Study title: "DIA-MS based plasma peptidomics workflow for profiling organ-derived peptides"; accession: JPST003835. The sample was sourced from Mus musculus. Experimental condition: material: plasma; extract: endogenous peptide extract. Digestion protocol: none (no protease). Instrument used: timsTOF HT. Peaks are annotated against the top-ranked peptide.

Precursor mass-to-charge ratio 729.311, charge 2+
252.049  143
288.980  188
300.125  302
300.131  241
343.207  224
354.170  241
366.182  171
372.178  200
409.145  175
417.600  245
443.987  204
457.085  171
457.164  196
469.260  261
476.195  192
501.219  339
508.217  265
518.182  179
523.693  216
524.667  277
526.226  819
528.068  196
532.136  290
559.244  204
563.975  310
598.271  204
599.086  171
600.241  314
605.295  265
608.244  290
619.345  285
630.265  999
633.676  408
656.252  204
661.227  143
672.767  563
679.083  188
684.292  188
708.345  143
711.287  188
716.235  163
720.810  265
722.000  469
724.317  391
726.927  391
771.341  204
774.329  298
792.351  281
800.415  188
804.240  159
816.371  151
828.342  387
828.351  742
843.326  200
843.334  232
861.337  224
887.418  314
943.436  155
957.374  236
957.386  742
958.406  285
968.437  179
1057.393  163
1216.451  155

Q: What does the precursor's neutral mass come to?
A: It comes to 1456.607 Da, via (m/z − 1.00728) × 2.

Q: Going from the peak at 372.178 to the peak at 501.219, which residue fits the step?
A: That is a gap of 129.041, so it matches glutamate (E) (residue mass 129.043).

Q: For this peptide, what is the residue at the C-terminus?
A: Residue: histidine (H).

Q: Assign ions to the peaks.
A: 300.131 is y3, 354.170 is b3-H2O, 372.178 is b3, 501.219 is b4, 508.217 is y5-H2O, 526.226 is y5, 608.244 is y12++, 630.265 is b5, 672.767 is y13++, 684.292 is y7, 771.341 is y8, 774.329 is b7, 828.351 is y9, 843.334 is b8-H2O, 861.337 is b8, 957.386 is y10

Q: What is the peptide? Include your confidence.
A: IEEEEGSSAPEGSH - 0.90